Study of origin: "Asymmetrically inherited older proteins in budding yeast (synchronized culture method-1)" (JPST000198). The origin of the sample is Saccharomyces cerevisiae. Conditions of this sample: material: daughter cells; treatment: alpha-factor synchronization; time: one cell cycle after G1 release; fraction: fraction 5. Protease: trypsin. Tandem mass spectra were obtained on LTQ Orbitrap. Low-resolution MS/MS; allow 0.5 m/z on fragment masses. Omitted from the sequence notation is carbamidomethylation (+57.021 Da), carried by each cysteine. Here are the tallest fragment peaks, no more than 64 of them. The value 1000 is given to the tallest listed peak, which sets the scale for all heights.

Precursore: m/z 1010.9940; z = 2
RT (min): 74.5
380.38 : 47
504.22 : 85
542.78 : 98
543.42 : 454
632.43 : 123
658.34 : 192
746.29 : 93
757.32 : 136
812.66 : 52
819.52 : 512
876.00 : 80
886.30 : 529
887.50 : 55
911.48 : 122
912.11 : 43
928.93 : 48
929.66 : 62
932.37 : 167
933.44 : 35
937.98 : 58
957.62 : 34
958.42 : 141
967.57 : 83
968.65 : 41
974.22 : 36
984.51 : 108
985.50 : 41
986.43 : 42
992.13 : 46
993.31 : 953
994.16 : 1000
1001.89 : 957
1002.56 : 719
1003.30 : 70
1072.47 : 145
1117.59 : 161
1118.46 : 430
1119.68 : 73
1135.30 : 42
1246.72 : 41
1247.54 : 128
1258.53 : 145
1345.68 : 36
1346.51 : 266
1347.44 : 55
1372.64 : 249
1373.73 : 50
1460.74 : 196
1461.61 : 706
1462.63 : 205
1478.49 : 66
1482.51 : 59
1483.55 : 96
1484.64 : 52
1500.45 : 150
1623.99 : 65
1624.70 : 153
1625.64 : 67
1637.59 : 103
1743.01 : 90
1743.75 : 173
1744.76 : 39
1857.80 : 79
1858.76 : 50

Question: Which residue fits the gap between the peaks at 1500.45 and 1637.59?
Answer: They sit 137.14 apart, and that matches histidine (H) (residue mass 137.06).

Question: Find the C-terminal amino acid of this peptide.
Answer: Lysine (K)

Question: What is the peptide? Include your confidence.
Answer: QAAIHQNWADEVDYLNK(+6.02)
How sure: 0.99

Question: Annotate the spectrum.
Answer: y3 at 380.38, b5-NH3 at 504.22, y4 at 543.42, b6-NH3 at 632.43, y5 at 658.34, b7-NH3 at 746.29, y6 at 757.32, y13 2+ at 819.52, y14 2+ at 876.00, y7 at 886.30, y7 isotope at 887.50, y15 2+ at 911.48, b8-NH3 at 932.37, b8-NH3 isotope at 933.44, y16-H2O 2+ at 937.98, y8-NH3 at 984.51, y8-NH3 isotope at 985.50, parent-H2O 2+ at 1001.89, b9-NH3 at 1003.30, y9 at 1072.47, b10-H2O at 1117.59, b10-NH3 at 1118.46, b10 at 1135.30, b11-NH3 at 1247.54, y10 at 1258.53, b12-H2O at 1345.68, b12-NH3 at 1346.51, b12-NH3 isotope at 1347.44, y11 at 1372.64, y11 isotope at 1373.73, b13-H2O at 1460.74, b13-NH3 at 1461.61, b13-NH3 isotope at 1462.63, b13 at 1478.49, y12-H2O at 1482.51, y12-NH3 at 1483.55, y12-NH3 isotope at 1484.64, y12 at 1500.45, b14-NH3 at 1624.70, b14-NH3 isotope at 1625.64, y13 at 1637.59

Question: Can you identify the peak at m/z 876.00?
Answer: Assignment for m/z 876.00: y14 2+, i.e. the last 14 residues (IHQNWADEVDYLNK), charge 2+.

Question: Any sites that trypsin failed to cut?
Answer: No missed cleavages.

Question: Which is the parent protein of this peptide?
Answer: S-adenosylmethionine decarboxylase proenzyme (SPE2, P21182), residues 152 to 168.